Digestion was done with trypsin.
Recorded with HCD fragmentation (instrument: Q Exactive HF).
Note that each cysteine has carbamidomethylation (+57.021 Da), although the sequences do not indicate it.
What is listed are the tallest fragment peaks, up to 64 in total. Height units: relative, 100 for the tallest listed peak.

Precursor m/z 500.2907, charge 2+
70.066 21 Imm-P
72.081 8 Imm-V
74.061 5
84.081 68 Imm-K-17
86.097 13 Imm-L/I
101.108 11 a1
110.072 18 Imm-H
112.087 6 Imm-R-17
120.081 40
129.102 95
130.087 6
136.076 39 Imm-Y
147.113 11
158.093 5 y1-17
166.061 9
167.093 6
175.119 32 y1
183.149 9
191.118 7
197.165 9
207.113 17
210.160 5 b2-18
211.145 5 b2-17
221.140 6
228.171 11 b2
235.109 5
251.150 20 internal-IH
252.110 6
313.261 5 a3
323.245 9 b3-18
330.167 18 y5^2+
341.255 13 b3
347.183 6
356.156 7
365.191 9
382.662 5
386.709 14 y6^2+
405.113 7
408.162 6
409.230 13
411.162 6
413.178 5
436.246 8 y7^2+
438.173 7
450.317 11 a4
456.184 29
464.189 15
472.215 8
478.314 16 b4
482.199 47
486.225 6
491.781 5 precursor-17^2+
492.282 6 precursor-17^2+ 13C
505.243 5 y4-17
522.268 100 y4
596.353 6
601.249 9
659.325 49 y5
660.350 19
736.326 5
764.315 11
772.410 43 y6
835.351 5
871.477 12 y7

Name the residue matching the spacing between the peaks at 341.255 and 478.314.
Taking the difference yields 137.059, in agreement with histidine (H), residue mass 137.059.

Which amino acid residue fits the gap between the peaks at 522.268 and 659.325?
It works out to 137.057, which fits histidine (H) (residue mass 137.059).

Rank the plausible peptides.
* KVIHPYSR	0.99

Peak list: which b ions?
b2, b3 and b4.

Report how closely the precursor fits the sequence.
+0.7 ppm, based on a calculated m/z of 500.2904.

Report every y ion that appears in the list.
y1, y4, y5, y6 and y7.